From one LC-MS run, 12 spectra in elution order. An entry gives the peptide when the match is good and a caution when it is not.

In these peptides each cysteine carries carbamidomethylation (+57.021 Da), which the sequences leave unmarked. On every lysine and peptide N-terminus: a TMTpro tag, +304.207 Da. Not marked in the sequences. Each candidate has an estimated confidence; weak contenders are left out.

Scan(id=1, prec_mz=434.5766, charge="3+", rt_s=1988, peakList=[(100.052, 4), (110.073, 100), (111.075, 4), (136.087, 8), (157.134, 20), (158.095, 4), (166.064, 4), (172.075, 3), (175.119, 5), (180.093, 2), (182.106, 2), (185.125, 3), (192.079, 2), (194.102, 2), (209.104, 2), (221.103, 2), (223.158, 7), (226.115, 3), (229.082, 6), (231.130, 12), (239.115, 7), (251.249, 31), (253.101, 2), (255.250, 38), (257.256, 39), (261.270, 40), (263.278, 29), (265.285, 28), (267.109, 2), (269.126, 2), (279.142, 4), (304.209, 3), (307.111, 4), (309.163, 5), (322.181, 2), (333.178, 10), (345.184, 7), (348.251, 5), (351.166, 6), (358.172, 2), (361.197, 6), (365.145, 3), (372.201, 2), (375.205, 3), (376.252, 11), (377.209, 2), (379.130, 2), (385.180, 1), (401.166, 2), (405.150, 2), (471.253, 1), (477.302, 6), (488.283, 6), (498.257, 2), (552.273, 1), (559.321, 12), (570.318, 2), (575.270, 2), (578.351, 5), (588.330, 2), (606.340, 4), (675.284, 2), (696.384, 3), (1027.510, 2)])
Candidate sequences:
- ATEHAIAER (confident)
PTMs: only the fixed ones; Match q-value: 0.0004; Precursor neutral mass: 1300.708 Da
Fragment ions: 175.119 -> y1, 375.205 -> y3, 488.283 -> y4, 559.321 -> y5, 696.384 -> y6, 376.252 -> b1, 477.302 -> b2, 606.340 -> b3, 372.201 -> b4++, 158.095 -> y1-NH3, 358.172 -> y3-NH3, 471.253 -> y4-NH3, 588.330 -> b3-H2O, 348.251 -> a1, 578.351 -> a3, 110.073 -> imm(H), 111.075 -> imm(H) M+1

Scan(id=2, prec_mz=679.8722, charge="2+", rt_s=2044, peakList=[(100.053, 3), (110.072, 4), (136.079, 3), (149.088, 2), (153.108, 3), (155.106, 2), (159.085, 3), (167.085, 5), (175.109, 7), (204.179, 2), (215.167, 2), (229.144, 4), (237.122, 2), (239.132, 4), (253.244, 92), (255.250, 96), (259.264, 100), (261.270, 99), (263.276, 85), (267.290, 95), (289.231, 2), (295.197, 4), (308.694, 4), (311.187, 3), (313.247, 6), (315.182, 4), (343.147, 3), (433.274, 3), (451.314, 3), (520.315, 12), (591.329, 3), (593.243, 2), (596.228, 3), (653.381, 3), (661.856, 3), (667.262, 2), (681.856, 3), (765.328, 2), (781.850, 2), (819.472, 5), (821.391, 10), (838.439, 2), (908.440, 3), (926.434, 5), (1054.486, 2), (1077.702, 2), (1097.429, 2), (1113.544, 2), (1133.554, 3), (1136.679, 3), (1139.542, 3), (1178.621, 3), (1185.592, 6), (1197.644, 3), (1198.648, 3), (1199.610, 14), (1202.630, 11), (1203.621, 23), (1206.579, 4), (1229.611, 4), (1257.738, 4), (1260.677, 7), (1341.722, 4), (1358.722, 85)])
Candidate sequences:
- QSGEDSK (fairly confident)
PTMs: only the fixed ones; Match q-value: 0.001; Precursor neutral mass: 1357.730 Da
Fragment ions: 451.314 -> y1, 653.381 -> y3, 433.274 -> b1, 520.315 -> b2, 821.391 -> b5, 908.440 -> b6

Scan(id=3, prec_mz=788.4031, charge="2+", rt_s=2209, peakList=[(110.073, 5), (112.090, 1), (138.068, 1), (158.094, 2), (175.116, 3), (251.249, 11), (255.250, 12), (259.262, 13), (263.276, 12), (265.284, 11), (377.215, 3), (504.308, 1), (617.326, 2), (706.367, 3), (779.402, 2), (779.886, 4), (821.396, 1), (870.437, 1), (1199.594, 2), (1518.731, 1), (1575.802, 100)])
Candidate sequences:
- GAANHDLTDTTR (fairly confident)
PTMs: only the fixed ones; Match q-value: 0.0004; From protein: DISP complex protein LRCH3 isoform X8 (Lrch3, A0A8C2MAN6); Residues: 75-86; Precursor neutral mass: 1574.792 Da
Fragment ions: 175.116 -> y1, 377.215 -> y3, 706.367 -> y6, 821.396 -> y7, 504.308 -> b3, 870.437 -> b6, 1199.594 -> b9, 158.094 -> y1-NH3, 779.402 -> p-H2O++, 779.886 -> p-NH3++, 1575.802 -> p, 110.073 -> imm(H)

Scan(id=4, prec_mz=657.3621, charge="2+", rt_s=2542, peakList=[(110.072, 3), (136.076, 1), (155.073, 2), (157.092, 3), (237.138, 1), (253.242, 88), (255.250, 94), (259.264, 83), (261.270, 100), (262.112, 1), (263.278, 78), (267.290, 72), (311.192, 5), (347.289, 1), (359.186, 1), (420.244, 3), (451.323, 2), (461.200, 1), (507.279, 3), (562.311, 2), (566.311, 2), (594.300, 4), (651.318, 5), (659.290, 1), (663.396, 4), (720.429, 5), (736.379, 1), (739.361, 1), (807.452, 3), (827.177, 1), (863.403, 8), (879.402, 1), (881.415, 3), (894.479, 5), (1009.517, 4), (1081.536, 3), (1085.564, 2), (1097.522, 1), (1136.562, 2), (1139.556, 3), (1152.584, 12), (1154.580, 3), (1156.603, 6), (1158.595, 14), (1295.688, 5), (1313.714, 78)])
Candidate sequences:
- DSSGPDK (fairly confident)
PTMs: only the fixed ones; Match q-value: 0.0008; Precursor neutral mass: 1312.710 Da
Fragment ions: 451.323 -> y1, 663.396 -> y3, 720.429 -> y4, 807.452 -> y5, 894.479 -> y6, 420.244 -> b1, 507.279 -> b2, 594.300 -> b3, 651.318 -> b4, 863.403 -> b6, 566.311 -> a3, 1313.714 -> p

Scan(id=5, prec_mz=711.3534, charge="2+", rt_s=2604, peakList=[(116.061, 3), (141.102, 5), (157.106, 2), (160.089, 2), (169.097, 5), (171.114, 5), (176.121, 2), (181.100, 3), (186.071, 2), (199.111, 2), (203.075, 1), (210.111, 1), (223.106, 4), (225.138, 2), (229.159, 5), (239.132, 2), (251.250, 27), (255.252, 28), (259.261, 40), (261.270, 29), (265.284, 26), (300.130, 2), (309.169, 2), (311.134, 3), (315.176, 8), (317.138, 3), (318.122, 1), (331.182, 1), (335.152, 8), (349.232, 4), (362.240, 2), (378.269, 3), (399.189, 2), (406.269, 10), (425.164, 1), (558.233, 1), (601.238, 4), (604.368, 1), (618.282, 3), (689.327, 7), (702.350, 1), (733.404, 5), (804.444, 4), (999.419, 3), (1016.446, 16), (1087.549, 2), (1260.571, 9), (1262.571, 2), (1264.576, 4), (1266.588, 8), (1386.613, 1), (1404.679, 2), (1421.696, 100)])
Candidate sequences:
- TPTEAPADCR (fairly confident)
PTMs: only the fixed ones; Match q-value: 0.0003; Precursor neutral mass: 1420.692 Da
Fragment ions: 335.152 -> y2, 1016.446 -> y9, 406.269 -> b1, 604.368 -> b3, 733.404 -> b4, 804.444 -> b5, 1087.549 -> b8, 317.138 -> y2-H2O, 318.122 -> y2-NH3, 601.238 -> y5-NH3, 999.419 -> y9-NH3, 378.269 -> a1, 702.350 -> p-H2O++, 1421.696 -> p

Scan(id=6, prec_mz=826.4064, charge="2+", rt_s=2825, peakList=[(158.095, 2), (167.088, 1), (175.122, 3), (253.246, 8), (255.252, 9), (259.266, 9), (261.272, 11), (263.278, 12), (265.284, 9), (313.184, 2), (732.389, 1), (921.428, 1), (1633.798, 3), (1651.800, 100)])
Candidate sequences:
- QSPDGSCSVPSAR (tentative)
Precursor neutral mass: 1650.798 Da
Fragment ions: 175.122 -> y1, 732.389 -> b4, 158.095 -> y1-NH3, 1651.800 -> p

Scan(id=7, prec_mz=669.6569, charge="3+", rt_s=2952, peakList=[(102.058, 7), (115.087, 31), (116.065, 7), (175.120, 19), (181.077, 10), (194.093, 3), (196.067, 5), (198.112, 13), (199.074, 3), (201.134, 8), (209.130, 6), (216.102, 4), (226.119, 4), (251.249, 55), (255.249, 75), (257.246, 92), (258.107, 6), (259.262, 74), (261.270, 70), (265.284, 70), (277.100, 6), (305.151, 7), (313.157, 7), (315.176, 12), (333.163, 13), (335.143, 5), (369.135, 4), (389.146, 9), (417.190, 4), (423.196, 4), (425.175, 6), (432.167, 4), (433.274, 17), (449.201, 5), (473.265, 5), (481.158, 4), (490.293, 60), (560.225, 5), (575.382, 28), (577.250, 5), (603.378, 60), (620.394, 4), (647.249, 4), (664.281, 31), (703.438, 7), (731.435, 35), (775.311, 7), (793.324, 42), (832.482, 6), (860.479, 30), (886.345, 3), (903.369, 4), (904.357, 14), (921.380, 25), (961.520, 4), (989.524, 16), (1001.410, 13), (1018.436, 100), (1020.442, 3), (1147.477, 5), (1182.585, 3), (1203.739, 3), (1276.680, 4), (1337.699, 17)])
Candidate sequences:
- QGLQEEPQESQCNR (confident)
PTMs: only the fixed ones; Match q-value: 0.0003; From protein: Retinoic acid receptor responder protein 2 (Rarres2, A0A8C2LYC6); Residues: 124-137; Precursor neutral mass: 2005.949 Da
Fragment ions: 175.120 -> y1, 577.250 -> y4, 664.281 -> y5, 793.324 -> y6, 921.380 -> y7, 1018.436 -> y8, 1147.477 -> y9, 433.274 -> b1, 490.293 -> b2, 603.378 -> b3, 731.435 -> b4, 860.479 -> b5, 989.524 -> b6, 432.167 -> y3-NH3, 560.225 -> y4-NH3, 647.249 -> y5-NH3, 775.311 -> y6-H2O, 903.369 -> y7-H2O, 904.357 -> y7-NH3, 1001.410 -> y8-NH3, 473.265 -> b2-NH3, 575.382 -> a3, 703.438 -> a4, 832.482 -> a5, 961.520 -> a6, 226.119 -> int. PQ, 258.107 -> int. QE

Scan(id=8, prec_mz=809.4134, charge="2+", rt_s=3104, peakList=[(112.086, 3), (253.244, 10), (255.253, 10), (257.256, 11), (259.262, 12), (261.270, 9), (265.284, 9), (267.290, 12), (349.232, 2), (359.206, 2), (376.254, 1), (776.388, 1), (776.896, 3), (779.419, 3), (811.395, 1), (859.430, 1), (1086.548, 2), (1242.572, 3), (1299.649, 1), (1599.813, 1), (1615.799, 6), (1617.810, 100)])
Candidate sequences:
- APGGGDAVGSADSPR (tentative)
Precursor neutral mass: 1616.812 Da
Fragment ions: 359.206 -> y3, 859.430 -> y9, 1242.572 -> y14, 376.254 -> b1, 1617.810 -> p, 112.086 -> imm(R-NH3)

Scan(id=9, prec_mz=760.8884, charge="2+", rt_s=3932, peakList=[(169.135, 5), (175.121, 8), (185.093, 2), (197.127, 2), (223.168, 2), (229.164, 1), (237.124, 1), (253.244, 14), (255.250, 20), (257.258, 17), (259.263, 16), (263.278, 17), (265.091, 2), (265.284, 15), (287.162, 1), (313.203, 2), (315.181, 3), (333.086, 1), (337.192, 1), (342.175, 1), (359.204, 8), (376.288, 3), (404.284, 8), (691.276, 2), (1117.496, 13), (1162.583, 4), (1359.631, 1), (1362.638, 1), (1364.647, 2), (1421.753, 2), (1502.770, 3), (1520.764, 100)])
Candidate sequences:
- VPVTEGCDPSR (fairly confident)
PTMs: only the fixed ones; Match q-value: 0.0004; Precursor neutral mass: 1519.762 Da
Fragment ions: 175.121 -> y1, 359.204 -> y3, 691.276 -> y6, 1117.496 -> y10, 404.284 -> b1, 1162.583 -> b8, 342.175 -> y3-NH3, 376.288 -> a1, 1520.764 -> p

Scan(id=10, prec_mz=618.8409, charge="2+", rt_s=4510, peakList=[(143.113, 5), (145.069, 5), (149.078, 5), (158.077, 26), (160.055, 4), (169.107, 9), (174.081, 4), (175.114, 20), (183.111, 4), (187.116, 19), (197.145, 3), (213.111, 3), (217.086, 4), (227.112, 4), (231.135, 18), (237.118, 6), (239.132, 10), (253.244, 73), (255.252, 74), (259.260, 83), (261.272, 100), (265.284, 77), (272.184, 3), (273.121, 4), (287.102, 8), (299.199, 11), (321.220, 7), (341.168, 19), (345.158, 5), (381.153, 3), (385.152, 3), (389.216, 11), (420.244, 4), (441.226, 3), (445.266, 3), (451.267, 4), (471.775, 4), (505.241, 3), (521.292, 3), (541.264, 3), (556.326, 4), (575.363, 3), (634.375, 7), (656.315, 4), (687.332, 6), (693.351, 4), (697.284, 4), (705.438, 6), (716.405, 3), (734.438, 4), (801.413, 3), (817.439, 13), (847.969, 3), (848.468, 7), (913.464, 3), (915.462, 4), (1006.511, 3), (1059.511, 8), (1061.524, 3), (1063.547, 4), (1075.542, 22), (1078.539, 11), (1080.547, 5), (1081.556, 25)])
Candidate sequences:
- DTIVDVDR (fairly confident)
PTMs: only the fixed ones; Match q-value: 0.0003; Precursor neutral mass: 1235.667 Da
Fragment ions: 389.216 -> y3, 716.405 -> y6, 817.439 -> y7, 420.244 -> b1, 521.292 -> b2, 634.375 -> b3, 848.468 -> b5, 273.121 -> y2-NH3

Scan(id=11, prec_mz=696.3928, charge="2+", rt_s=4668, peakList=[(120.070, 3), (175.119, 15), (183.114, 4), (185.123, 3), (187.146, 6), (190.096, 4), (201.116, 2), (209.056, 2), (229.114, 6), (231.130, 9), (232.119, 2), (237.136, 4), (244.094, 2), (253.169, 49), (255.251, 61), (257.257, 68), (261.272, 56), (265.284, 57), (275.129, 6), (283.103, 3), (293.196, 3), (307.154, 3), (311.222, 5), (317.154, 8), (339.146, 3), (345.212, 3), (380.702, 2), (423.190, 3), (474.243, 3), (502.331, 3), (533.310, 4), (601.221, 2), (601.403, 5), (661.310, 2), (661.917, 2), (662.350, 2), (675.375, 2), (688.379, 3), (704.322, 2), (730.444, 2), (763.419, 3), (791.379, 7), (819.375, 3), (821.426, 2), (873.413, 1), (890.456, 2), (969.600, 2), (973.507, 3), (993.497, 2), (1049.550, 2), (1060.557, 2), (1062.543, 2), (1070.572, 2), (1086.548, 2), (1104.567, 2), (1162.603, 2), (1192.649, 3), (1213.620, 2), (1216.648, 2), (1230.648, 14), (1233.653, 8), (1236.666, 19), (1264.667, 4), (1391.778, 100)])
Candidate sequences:
- NNEEVTLIR (fairly confident)
PTMs: only the fixed ones; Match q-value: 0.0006; Precursor neutral mass: 1390.771 Da
Fragment ions: 175.119 -> y1, 502.331 -> y4, 601.403 -> y5, 730.444 -> y6, 533.310 -> b2, 662.350 -> b3, 791.379 -> b4, 890.456 -> b5, 1104.567 -> b7, 873.413 -> b5-NH3, 973.507 -> b6-H2O, 1391.778 -> p

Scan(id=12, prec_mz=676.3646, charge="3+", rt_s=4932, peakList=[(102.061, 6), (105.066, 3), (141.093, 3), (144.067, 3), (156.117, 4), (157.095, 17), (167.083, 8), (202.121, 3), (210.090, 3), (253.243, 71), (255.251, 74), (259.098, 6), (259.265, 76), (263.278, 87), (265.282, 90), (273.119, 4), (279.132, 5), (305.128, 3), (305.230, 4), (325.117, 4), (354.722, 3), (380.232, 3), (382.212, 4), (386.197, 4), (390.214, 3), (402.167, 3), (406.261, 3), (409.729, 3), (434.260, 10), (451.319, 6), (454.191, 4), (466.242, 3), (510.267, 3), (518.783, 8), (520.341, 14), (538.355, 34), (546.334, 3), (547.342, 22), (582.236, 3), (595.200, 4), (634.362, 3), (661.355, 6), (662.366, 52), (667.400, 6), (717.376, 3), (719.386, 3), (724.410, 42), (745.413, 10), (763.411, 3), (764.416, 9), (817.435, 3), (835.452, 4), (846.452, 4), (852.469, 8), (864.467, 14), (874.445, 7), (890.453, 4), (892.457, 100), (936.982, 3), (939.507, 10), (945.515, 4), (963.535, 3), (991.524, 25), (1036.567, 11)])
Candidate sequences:
- EIDTEVPSQGESK (confident)
PTMs: only the fixed ones; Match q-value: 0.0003; Precursor neutral mass: 2026.072 Da
Fragment ions: 451.319 -> y1, 538.355 -> y2, 667.400 -> y3, 724.410 -> y4, 852.469 -> y5, 939.507 -> y6, 1036.567 -> y7, 518.783 -> y7++, 434.260 -> b1, 547.342 -> b2, 662.366 -> b3, 763.411 -> b4, 892.457 -> b5, 991.524 -> b6, 520.341 -> y2-H2O, 835.452 -> y5-NH3, 510.267 -> y7-NH3++, 745.413 -> b4-H2O, 874.445 -> b5-H2O, 406.261 -> a1, 634.362 -> a3, 864.467 -> a5, 963.535 -> a6, 273.119 -> int. SQG

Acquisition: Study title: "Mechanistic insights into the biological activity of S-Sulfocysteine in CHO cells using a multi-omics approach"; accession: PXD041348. The biological material was derived from Cricetulus griseus. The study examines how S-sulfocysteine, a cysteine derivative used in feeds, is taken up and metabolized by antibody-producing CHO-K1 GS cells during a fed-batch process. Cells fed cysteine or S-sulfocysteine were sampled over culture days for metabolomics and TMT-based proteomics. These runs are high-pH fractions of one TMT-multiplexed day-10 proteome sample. The sample: run type: fraction series; strain: CHO-K1 GS; material: cells; extract: tryptic peptides, high pH reversed-phase fraction; fraction: fraction 1. The peptides come from proteins digested with trypsin. Acquired on timsTOF Pro.